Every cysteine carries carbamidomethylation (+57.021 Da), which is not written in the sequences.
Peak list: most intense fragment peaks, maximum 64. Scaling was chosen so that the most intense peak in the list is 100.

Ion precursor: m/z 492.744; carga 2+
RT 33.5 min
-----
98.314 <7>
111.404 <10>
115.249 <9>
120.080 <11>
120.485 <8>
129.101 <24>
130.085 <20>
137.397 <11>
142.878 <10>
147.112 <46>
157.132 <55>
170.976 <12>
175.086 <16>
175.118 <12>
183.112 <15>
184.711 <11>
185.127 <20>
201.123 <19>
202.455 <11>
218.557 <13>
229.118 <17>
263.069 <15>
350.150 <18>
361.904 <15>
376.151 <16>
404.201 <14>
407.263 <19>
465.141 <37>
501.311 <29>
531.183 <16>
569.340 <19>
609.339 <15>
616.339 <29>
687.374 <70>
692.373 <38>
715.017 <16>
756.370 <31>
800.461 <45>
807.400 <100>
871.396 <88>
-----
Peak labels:
  147.11 y1 +K
  407.26 y3 +FL
  609.34 y4 +W(ox)
  756.37 y5 +M(ox)
  871.40 y6 +D
  229.12 b2 +ID
  376.15 b3 +M(ox)
  129.10 y1-H2O
  130.09 y1-NH3
  692.37 y5-CH4SO
  807.40 y6-CH4SO
  201.12 a2
  465.14 int DM(ox)W(ox)
  120.08 imm. F
Possible peptides:
* IDM(ox)W(ox)FLK, 0.90
PTMs: oxidation on M3 and oxidation on W4
Theoretical neutral mass: 983.4786 Da
Share of listed intensity explained: 49%
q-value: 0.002
Protein's organism: Flavobacterium johnsoniae
Neutral mass: 983.473 Da
Order not fixed by the main ion series: F5-L6

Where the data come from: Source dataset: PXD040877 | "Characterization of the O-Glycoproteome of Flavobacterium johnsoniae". The sample was taken from Flavobacterium johnsoniae UW101. Conditions of this sample: strain: UW101; material: soluble fraction; extract: SDS-PAGE gel bands, trypsin digest. Peptides were produced with trypsin as the protease. Instrument for these spectra: Orbitrap Fusion Lumos.